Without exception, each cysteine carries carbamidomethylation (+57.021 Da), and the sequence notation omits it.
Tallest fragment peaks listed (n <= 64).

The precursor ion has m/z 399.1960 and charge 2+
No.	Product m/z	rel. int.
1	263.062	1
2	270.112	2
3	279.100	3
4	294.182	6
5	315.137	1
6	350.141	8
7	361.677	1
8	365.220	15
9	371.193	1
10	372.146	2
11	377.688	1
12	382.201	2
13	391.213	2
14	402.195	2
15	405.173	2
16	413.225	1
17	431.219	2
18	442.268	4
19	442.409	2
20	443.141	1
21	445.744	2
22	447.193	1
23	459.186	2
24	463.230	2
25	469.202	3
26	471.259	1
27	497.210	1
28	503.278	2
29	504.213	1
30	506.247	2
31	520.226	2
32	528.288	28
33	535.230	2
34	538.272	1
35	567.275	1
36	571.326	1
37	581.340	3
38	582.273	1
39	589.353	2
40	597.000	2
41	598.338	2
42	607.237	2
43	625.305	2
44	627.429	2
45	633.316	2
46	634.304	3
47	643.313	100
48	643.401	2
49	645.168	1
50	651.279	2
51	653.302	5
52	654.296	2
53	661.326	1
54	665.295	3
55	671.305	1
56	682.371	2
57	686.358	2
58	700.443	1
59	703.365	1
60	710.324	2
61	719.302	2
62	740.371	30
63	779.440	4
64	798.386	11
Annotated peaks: y2 at 294.182, y3 at 365.220, y4 at 528.288, y5 at 643.313, y6 at 740.371, b3 at 270.112, b5 at 504.213, b6 at 651.279, y5-18 at 625.305, y6-18^2 at 361.677, internal DY at 279.100, internal PDYA at 447.193, internal DYAF at 497.210
Call: GPDYAFK (99%)
Theoretical neutral mass: 796.3756 Da; From protein: Peptidyl-prolyl cis-trans isomerase (AM587_10012640, W2IWX8); Position in protein: 129-135; Organism: Phytophthora nicotianae; Measured neutral mass: 796.377 Da; Order taken from the database: none

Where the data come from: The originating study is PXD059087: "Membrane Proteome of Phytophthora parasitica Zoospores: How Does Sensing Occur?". The sample under study is from Phytophthora nicotianae. The enzyme used for digestion was trypsin. Run on timsTOF Pro.